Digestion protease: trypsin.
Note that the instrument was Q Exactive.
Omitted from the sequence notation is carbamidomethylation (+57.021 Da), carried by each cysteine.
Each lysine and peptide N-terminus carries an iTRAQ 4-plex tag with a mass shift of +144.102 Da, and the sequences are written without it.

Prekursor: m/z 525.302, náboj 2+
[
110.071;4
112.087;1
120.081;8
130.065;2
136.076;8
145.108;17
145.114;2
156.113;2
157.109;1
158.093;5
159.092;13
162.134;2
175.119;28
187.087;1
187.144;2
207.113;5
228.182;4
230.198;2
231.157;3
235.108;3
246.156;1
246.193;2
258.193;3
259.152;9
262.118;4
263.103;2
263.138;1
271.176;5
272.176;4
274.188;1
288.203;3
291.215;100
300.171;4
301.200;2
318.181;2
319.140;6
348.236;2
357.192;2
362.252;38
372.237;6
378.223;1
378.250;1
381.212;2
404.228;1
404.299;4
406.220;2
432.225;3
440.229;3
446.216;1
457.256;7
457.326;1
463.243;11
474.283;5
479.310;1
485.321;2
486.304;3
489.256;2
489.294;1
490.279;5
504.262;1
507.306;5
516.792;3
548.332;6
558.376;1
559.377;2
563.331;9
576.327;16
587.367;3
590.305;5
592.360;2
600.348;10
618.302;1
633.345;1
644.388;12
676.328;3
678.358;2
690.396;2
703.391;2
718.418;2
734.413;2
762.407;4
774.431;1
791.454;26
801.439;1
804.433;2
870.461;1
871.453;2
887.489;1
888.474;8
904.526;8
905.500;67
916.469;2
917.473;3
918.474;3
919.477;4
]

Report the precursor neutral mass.
The calculation (m/z − 1.00728) × 2 returns 1048.589 Da.

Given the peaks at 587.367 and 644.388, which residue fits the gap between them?
The residue matching the gap of 57.021 is glycine (G), residue mass 57.021.

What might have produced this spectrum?
NFGIWLR
Probability correct: 99%

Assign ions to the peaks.
y1 at 175.119; y6 at 791.454; tag ion at 145.108; b4 at 576.327; Imm-W at 159.092; y5 at 644.388; b3 at 463.243; b1 at 259.152; Imm-F at 120.081; y3-17 at 457.256; a4 at 548.332; y3 at 474.283; y2-17 at 271.176; y1-17 at 158.093; b5 at 762.407; y2 at 288.203; precursor-17^2 at 516.792; a1 at 231.157; y4 at 587.367; a5 at 734.413; b2 at 406.220; int. FGI at 318.181; int. GIW at 357.192; b3-17 at 446.216; a2 at 378.223; int. FGIW at 504.262; Imm-R-17 at 112.087; y6-17 at 774.431; y1-18 at 157.109

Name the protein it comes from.
Large ribosomal subunit protein eL20 (Rpl18a, P62717), residues 77 to 83.

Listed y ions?
y1, y2, y3, y4, y5 and y6.

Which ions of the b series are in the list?
b1, b2, b3, b4 and b5.

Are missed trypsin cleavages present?
Zero missed sites.